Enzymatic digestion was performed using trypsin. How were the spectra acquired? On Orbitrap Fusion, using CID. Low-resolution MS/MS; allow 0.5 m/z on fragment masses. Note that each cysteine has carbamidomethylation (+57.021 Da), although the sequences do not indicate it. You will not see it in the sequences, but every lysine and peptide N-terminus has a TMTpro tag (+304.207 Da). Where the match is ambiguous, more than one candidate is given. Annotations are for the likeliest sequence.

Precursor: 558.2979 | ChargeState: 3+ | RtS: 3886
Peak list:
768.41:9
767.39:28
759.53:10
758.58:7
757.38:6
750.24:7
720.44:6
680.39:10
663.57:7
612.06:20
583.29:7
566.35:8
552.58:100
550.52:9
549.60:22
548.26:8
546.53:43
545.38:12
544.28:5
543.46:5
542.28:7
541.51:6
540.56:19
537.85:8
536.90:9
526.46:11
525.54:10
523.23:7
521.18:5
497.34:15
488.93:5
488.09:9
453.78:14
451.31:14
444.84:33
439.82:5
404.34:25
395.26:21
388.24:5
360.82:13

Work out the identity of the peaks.
b3++ (360.82), b4-H2O++ (395.26), b4++ (404.34), b5-H2O++ (444.84), y1 (451.31), b5++ (453.78), b6++ (497.34), y2-H2O (548.26), prec-H2O+++ (552.58), y2 (566.35), b2 (583.29), b8++ (612.06), y3 (680.39), b3 (720.44), y4 (767.39), y4 13C (768.41)

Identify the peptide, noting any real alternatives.
YDHSVSNDK 99%